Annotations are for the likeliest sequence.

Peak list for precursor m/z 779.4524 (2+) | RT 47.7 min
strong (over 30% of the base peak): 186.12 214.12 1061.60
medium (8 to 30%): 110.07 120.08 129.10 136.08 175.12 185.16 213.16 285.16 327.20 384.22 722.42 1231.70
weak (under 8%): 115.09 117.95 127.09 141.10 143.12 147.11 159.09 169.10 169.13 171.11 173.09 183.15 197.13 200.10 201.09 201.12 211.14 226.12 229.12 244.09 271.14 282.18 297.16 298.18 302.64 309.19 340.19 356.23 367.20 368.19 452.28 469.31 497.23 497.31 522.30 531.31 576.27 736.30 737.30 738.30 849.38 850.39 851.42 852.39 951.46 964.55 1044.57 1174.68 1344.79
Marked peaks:
175.12,y1 +R
522.30,y4 +VTF
722.42,y6 +SL
964.55,y8 +LE
1061.60,y9 +P
531.31,y9^2
1174.68,y10 +I
1231.70,y11 +G
1344.79,y12 +I
214.12,b2 +NV
327.20,b3 +I
384.22,b4 +G
497.31,b5 +I
1044.57,y9-NH3
309.19,b3-H2O
367.20,b4-NH3
186.12,a2
356.23,a4
469.31,a5
143.12,internal IG-CO
171.11,internal IG
183.15,internal IP-CO
185.16,internal VI-CO
201.12,internal SL
211.14,internal IP
213.16,internal VI
340.19,internal PLE
120.08,imm F
Best candidate: NVIGIPLESLVTFR - 99%
Modifications: none
Molecular formula: C72H120N18O20
Mass error: -1.5 ppm
Share of listed intensity explained: 68%
Backbone bonds with an ion: 8 of 13
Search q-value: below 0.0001
Protein match: PUR alpha beta gamma DNA RNA binding (EmuJ_000441200, A0A068Y4R0)
Position in protein: 286-299
Neutral mass: 1556.890 Da
Residues whose order the peaks leave open: N1-V2, L7-E8, S9-L10, V11-F13

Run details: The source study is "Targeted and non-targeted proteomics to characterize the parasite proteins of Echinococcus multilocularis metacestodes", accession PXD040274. The sample was obtained from Echinococcus multilocularis. The peptides come from proteins digested with trypsin. How were the ions fragmented? By HCD.